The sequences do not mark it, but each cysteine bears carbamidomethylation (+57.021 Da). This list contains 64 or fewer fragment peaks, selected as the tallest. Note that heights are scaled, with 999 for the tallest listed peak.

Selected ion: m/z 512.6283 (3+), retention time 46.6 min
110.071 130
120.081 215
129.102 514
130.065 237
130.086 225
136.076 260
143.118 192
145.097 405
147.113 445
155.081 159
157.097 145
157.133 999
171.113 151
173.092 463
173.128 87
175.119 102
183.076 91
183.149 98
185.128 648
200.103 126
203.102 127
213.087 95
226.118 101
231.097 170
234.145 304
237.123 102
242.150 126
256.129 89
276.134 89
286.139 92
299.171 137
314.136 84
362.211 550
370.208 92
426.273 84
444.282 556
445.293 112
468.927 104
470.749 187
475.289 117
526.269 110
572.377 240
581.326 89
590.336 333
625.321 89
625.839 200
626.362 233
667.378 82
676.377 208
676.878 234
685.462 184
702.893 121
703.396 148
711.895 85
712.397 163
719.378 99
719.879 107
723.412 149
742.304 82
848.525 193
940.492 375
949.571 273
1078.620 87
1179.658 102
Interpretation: LATATETYIKPISK
Assignment confidence: near certain, 99%
Modified residues: none
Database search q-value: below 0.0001
Protein: Unconventional myosin-Va (Myo5a, Q99104)
Taxon: Mus musculus
Observed mass: 1534.863 Da
Order not shown by the fragments: T3-A4, P11-I12
Annotated peaks: 147.11: y1 +K | 234.15: y2 +S | 444.28: y4 +PI | 572.38: y5 +K | 685.46: y6 +I | 848.53: y7 +Y | 949.57: y8 +T | 475.29: y8²⁺ | 1078.62: y9 +E | 1179.66: y10 +T | 590.34: y10²⁺ | 676.38: y12²⁺ +TA | 711.90: y13²⁺ +A | 185.13: b2 +LA | 129.10: y1-H2O | 130.09: y1-NH3 | 426.27: y4-H2O | 581.33: y10-H2O²⁺ | 667.38: y12-H2O²⁺ | 702.89: y13-H2O²⁺ | 157.13: a2 | 145.10: internal-AT-CO | 155.08: internal-AT-H2O | 173.09: internal-AT | 203.10: internal-TE-CO | 213.09: internal-TE-H2O | 231.10: internal-TE | 136.08: imm Y | 676.88: y12²⁺ iso1 | 703.40: y13-H2O²⁺ iso1

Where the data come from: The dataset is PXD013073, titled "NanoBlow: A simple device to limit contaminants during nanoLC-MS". Species sampled: Mus musculus. Experimental condition: material: brain tryptic digest; dose: 100 ng peptide injected. The peptides come from proteins digested with trypsin. The measurements used Q Exactive as the mass spectrometer and HCD for fragmentation.